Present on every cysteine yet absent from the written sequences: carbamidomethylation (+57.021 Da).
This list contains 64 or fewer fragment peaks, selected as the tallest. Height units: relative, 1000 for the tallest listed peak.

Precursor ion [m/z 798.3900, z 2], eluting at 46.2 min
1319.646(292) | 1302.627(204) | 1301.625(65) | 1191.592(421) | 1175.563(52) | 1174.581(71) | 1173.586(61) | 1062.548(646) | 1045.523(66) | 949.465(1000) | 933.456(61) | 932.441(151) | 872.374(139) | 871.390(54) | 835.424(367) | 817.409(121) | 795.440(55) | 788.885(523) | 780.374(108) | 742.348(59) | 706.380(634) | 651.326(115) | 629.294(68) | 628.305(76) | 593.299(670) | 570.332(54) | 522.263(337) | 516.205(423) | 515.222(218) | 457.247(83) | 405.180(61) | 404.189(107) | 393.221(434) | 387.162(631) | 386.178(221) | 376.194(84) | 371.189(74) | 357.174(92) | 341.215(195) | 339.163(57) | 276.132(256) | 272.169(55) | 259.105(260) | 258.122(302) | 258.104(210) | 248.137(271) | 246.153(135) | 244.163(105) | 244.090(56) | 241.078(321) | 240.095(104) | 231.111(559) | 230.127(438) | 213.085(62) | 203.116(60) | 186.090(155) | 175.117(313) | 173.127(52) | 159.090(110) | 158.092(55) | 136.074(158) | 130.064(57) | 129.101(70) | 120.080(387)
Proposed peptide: QFQELNELAEFAR picked at isotope +1 [very likely, 90%]
Modified residues: none; Chemical formula: C71H107N19O23; Calculated monoisotopic mass: 1593.7787 Da; Explained intensity: 79%
Fragment matches:
1319.646(292) [y11] | 1302.627(204) [y11-NH3] | 1301.625(65) [y11-H2O] | 1191.592(421) [y10] | 1175.563(52) [?] | 1174.581(71) [y10-H2O isotope] | 1173.586(61) [y10-H2O] | 1062.548(646) [y9] | 1045.523(66) [y9-NH3] | 949.465(1000) [y8] | 933.456(61) [?] | 932.441(151) [y8-NH3] | 872.374(139) [b7-NH3] | 871.390(54) [b7-H2O] | 835.424(367) [y7] | 817.409(121) [y7-H2O] | 795.440(55) [?] | 788.885(523) [precursor-H2O++] | 780.374(108) [?] | 742.348(59) [b6-H2O] | 706.380(634) [y6] | 651.326(115) [y11-H2O++] | 629.294(68) [?] | 628.305(76) [b5-H2O] | 593.299(670) [y5] | 570.332(54) [?] | 522.263(337) [y4] | 516.205(423) [b4-NH3] | 515.222(218) [b4-H2O] | 457.247(83) [?] | 405.180(61) [?] | 404.189(107) [b3] | 393.221(434) [y3] | 387.162(631) [b3-NH3] | 386.178(221) [b3-H2O] | 376.194(84) [a3] | 371.189(74) [internal QEL] | 357.174(92) [internal ELN] | 341.215(195) [?] | 339.163(57) [internal ELN-H2O] | 276.132(256) [b2] | 272.169(55) [?] | 259.105(260) [b2-NH3] | 258.122(302) [b2-H2O] | 258.104(210) [internal QE] | 248.137(271) [a2] | 246.153(135) [y2] | 244.163(105) [?] | 244.090(56) [internal NE] | 241.078(321) [?] | 240.095(104) [internal QE-H2O] | 231.111(559) [?] | 230.127(438) [?] | 213.085(62) [?] | 203.116(60) [?] | 186.090(155) [?] | 175.117(313) [y1] | 173.127(52) [?] | 159.090(110) [?] | 158.092(55) [y1-NH3] | 136.074(158) [?] | 130.064(57) [?] | 129.101(70) [?] | 120.080(387) [imm(F)]

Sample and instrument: Material from Homo sapiens was analysed. Peptides were produced with trypsin as the protease. Peptide fragmentation: HCD.